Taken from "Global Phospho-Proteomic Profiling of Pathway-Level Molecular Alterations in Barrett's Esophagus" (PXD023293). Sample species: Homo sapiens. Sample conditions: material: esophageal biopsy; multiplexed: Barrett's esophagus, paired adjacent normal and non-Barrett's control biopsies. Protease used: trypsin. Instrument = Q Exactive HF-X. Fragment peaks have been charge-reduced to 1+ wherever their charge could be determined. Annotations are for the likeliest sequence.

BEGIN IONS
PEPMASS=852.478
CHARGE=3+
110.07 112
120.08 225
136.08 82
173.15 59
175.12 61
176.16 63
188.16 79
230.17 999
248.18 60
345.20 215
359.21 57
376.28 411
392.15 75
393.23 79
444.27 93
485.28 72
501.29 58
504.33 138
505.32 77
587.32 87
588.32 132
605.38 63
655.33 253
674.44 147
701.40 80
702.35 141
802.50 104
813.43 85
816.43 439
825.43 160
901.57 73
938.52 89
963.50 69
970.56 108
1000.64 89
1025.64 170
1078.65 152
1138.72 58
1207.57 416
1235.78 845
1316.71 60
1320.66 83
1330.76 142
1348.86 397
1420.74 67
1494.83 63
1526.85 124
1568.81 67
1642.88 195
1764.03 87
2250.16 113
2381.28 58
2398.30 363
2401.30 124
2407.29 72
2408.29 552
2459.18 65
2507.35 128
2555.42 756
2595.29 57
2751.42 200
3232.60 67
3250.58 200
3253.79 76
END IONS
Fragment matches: intact tag (230.17), y6+ (1235.78), precursor+ (2555.42), b6+ (816.43), b9+ (1207.57), y1+ (376.28), y7+ (1348.86), F immonium (120.08), b1+ (345.20), y4+ (1025.64), b4+ (588.32), b2+ (444.27), b10+ (1320.66), Y immonium (136.08), b5+ (701.40), y2+ (505.32), int DFE (392.15), b7+ (963.50), b3+ (501.29), y5+ (1138.72)
Interpretation: [+229.1629]-DVGSLDFEDLPLYK[+229.1629]EK[+229.1629]
Est. probability: 0.99
PTMs: a TMT 6/10/11-plex tag on the N-terminus, a TMT 6/10/11-plex tag on K14 and a TMT 6/10/11-plex tag on K16 | Explained intensity: 52% | Bonds covered: 13 of 15 | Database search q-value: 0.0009 | Order not shown by the fragments: E8-D9, Y13-K14